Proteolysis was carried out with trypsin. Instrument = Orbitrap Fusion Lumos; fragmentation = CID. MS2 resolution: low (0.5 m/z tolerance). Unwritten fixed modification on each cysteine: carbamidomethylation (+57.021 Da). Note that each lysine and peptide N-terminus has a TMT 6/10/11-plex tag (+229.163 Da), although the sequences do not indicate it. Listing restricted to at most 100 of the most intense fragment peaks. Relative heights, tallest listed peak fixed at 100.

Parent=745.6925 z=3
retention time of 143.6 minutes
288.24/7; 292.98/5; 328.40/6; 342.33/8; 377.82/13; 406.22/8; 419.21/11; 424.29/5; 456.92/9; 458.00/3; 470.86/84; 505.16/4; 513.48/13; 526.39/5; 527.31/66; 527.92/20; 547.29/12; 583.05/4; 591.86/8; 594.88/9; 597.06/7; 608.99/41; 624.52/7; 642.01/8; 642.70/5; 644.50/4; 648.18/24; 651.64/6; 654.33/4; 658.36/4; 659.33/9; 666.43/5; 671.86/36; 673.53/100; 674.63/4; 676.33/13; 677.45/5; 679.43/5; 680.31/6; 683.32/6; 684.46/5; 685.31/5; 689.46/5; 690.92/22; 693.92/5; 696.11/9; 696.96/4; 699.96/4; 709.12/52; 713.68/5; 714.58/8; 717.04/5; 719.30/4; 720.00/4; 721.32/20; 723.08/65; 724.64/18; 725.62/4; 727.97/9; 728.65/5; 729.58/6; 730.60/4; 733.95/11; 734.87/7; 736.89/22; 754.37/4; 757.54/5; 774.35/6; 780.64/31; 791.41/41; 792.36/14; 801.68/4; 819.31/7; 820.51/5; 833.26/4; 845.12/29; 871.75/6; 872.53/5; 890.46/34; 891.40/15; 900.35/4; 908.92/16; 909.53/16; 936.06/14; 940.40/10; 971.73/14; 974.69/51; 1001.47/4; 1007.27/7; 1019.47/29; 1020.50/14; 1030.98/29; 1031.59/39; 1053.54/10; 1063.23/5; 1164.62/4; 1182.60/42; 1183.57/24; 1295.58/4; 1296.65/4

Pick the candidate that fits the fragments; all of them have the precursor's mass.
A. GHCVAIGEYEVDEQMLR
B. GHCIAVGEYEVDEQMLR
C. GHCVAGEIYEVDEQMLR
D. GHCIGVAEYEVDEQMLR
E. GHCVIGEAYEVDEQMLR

Option: C; peptide: GHCVAGEIYEVDEQMLR.

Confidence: 99%
Interpreted peaks: y2 at 288.24 | b5²⁺ at 377.82 | y3 at 419.21 | b2 at 424.29 | b7²⁺ at 470.86 | b8²⁺ at 527.31 | y4 at 547.29 | y9²⁺ at 591.86 | b9²⁺ at 608.99 | y10²⁺ at 648.18 | y5-H2O at 658.36 | y5-NH3 at 659.33 | b10²⁺ at 673.53 | y5 at 676.33 | y5 M+1 at 677.45 | b4 at 683.32 | b11²⁺ at 723.08 | b5 at 754.37 | b12²⁺ at 780.64 | y6 at 791.41 | y6 M+1 at 792.36 | b13²⁺ at 845.12 | y7 at 890.46 | y7 M+1 at 891.40 | b14²⁺ at 908.92 | b7 at 940.40 | b15²⁺ at 974.69 | y8 at 1019.47 | y8 M+1 at 1020.50 | b16²⁺ at 1030.98 | b8 at 1053.54 | y9 at 1182.60 | y9 M+1 at 1183.57 | y10 at 1295.58 | y10 M+1 at 1296.65